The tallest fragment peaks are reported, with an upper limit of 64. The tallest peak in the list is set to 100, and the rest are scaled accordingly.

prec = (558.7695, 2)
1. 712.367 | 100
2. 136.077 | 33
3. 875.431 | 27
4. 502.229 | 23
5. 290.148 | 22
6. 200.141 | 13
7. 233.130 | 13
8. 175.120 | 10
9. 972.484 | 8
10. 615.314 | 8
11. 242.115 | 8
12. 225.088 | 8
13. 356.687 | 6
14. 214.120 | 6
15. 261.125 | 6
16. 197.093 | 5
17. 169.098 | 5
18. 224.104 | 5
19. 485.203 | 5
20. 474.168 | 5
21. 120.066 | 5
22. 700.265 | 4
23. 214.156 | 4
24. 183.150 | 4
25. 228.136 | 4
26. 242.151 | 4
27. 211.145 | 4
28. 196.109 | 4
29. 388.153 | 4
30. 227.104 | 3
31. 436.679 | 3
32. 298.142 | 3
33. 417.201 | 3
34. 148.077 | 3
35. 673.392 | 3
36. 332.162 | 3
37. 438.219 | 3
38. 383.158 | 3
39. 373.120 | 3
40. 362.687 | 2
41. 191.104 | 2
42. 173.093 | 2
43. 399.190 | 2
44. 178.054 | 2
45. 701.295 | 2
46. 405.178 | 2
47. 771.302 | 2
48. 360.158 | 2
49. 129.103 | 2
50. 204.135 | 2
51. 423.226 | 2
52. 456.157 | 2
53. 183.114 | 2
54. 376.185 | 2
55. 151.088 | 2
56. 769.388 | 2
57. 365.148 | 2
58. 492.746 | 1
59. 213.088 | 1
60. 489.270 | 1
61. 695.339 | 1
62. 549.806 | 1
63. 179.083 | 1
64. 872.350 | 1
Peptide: (cam)-SPYPLPDDR
Estimated probability: 90%
Calculated monoisotopic mass: 1115.5247 Da
Precursor error: -0.3 ppm
Precursor neutral mass: 1115.524 Da
Residues the ladder does not order: none
Matched peaks:
1. 712.367 | 100 "b6"
2. 136.077 | 33 "immonium Y"
3. 875.431 | 27 "y7"
4. 502.229 | 23 "b4"
5. 290.148 | 22 "y2"
6. 200.141 | 13 "none"
7. 233.130 | 13 "int(PY-CO)"
8. 175.120 | 10 "y1"
9. 972.484 | 8 "y8"
10. 615.314 | 8 "b5"
11. 242.115 | 8 "b2"
12. 225.088 | 8 "none"
13. 356.687 | 6 "y6^2"
14. 214.120 | 6 "a2"
15. 261.125 | 6 "int(PY)"
16. 197.093 | 5 "none"
17. 169.098 | 5 "none"
18. 224.104 | 5 "b2-H2O"
19. 485.203 | 5 "y4-NH3"
20. 474.168 | 5 "none"
21. 120.066 | 5 "none"
22. 700.265 | 4 "none"
23. 214.156 | 4 "none"
24. 183.150 | 4 "int(PL-CO)"
25. 228.136 | 4 "none"
26. 242.151 | 4 "none"
27. 211.145 | 4 "int(PL)"
28. 196.109 | 4 "none"
29. 388.153 | 4 "y3-NH3"
30. 227.104 | 3 "none"
31. 436.679 | 3 "none"
32. 298.142 | 3 "none"
33. 417.201 | 3 "none"
34. 148.077 | 3 "none"
35. 673.392 | 3 "none"
36. 332.162 | 3 "none"
37. 438.219 | 3 "y7^2"
38. 383.158 | 3 "none"
39. 373.120 | 3 "none"
40. 362.687 | 2 "none"
41. 191.104 | 2 "none"
42. 173.093 | 2 "none"
43. 399.190 | 2 "none"
44. 178.054 | 2 "none"
45. 701.295 | 2 "none"
46. 405.178 | 2 "b3"
47. 771.302 | 2 "none"
48. 360.158 | 2 "none"
49. 129.103 | 2 "none"
50. 204.135 | 2 "none"
51. 423.226 | 2 "int(PLPD)"
52. 456.157 | 2 "none"
53. 183.114 | 2 "none"
54. 376.185 | 2 "none"
55. 151.088 | 2 "none"
56. 769.388 | 2 "none"
57. 365.148 | 2 "none"
58. 492.746 | 1 "none"
59. 213.088 | 1 "int(PD)"
60. 489.270 | 1 "none"
61. 695.339 | 1 "y6-NH3"
62. 549.806 | 1 "none"
63. 179.083 | 1 "none"
64. 872.350 | 1 "none"

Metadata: The sample is from Candidatus Kuenenia stuttgartensis. Sample details: run type: fraction series; strain: CSTR1; material: cell extract; extract: size exclusion fraction F17 (0.5 mL); fraction: F17. Proteolysis: trypsin. The peptide ions were fragmented by HCD; the mass spectrometer was Orbitrap Fusion.